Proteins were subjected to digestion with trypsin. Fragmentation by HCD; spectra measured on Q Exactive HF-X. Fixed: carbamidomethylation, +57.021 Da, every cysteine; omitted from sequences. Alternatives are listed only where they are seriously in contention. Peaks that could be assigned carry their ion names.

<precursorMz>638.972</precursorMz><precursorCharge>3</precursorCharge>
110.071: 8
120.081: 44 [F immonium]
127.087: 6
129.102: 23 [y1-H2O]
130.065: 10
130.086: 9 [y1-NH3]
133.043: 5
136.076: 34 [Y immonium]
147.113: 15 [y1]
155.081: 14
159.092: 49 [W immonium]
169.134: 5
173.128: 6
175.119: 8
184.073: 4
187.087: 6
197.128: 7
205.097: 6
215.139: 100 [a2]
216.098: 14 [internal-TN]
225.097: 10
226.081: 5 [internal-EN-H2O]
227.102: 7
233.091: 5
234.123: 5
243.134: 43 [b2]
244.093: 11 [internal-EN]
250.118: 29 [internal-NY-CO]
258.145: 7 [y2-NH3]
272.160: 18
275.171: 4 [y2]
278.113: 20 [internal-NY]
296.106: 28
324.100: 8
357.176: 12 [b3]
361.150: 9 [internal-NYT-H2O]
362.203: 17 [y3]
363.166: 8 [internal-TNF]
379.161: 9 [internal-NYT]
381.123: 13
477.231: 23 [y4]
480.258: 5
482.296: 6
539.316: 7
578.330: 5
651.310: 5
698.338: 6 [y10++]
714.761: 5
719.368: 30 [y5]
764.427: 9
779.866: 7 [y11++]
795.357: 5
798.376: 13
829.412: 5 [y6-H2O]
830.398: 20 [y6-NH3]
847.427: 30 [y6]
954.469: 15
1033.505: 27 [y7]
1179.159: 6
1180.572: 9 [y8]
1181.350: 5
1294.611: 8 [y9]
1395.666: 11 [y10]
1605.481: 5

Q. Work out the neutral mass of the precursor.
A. 1913.894 Da, from (m/z − 1.00728) × 3.

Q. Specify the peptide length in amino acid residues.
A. It contains 14 residues.

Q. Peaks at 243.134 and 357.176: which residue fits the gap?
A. Between the peaks lies a gap of 114.042, matching asparagine (N), for which the residue mass is 114.043.

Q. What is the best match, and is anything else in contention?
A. LENYTNFWQK(gg)DSQK
ID confidence: secure

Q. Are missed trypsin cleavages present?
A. Missed sites: 0.